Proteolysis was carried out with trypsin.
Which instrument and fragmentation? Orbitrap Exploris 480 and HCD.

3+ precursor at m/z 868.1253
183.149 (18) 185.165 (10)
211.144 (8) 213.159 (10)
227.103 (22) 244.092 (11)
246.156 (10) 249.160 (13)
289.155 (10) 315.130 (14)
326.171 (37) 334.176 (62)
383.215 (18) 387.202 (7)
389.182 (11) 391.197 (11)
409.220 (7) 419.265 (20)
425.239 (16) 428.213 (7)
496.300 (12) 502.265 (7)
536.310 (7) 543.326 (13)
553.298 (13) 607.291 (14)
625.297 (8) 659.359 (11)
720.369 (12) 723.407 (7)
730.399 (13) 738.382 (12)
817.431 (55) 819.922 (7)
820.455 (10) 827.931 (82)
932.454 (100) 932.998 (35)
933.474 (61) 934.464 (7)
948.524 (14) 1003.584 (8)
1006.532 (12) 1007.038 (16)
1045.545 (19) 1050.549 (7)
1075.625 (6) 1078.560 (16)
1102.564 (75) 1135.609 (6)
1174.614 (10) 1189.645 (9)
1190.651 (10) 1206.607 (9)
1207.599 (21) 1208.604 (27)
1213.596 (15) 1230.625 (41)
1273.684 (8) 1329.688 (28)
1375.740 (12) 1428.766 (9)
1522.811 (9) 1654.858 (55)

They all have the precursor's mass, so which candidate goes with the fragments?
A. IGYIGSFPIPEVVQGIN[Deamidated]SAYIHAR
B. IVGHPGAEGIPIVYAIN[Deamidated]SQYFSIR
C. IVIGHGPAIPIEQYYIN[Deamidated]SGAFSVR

IGYIGSFPIPEVVQGIN[Deamidated]SAYIHAR, choice A. Matched b and y ions per candidate: 23 for A, 1 for B and 1 for C.

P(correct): 0.99
Labelled peaks:
- y_8, 932.454
- y_15^2, 827.931
- y_10, 1102.564
- b_3, 334.176
- y_15, 1654.858
- y_7, 817.431
- y_11, 1230.625
- int PEV, 326.171
- y_17^2, 932.998
- y_12, 1329.688
- int PE, 227.103
- y_9, 1045.545
- y_3, 383.215
- int PI-28, 183.149
- y_20^2, 1078.560
- y_18^2 13C, 1007.038
- int PEVV, 425.239
- y_11-17, 1213.596
- b_9, 948.524
- y_6, 730.399
- int PEVVQ, 553.298
- y_4, 496.300
- b_7, 738.382
- y_18^2, 1006.532
- b_7-18, 720.369
- y_5, 659.359
- int GSFP, 389.182
- int GYIG, 391.197
- y_2, 246.156
- b_11, 1174.614
- y_13, 1428.766
- b_12, 1273.684
- int PI, 211.144
- y_7^2, 409.220
- int PIPEV, 536.310